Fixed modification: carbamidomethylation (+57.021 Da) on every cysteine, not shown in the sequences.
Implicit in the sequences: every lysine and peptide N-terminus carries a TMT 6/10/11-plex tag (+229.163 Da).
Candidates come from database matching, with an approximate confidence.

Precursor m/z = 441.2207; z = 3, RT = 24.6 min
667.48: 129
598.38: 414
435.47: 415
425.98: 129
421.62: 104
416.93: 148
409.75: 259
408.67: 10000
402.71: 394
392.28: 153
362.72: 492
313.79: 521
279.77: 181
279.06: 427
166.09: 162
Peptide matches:
* GVPDS(ph)PERR, 90%
Modifications: phosphorylation on S5
Precursor error: +0.9 ppm
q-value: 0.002
Protein match: Glutamate decarboxylase 1 (Gad1, P48318)
Location: 523-531
Organism: Mus musculus
Precursor neutral mass: 1320.640 Da
What each peak is: parent-H3PO4 3+ = 408.67, y5-H3PO4 2+ = 313.79, y5 2+ = 362.72, y4 2+ = 279.06, parent-H2O 3+ = 435.47, b4 = 598.38, b5-H3PO4 = 667.48

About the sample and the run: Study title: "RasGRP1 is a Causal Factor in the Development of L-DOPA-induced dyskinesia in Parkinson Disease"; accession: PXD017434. Sample origin: Mus musculus. Striatum lysed in RIPA, acetone precipitated, reduced/alkylated, trypsin digested, TMT labelled and pooled; phosphopeptides enriched with Fe-NTA; nanoLC on PepMap C18 (240 min gradient), Orbitrap Fusion SPS-MS3. Peptides were generated by digestion with trypsin. Instrument = Orbitrap Fusion; fragmentation = CID. Fragment masses are of low resolution, good to about 0.5 m/z.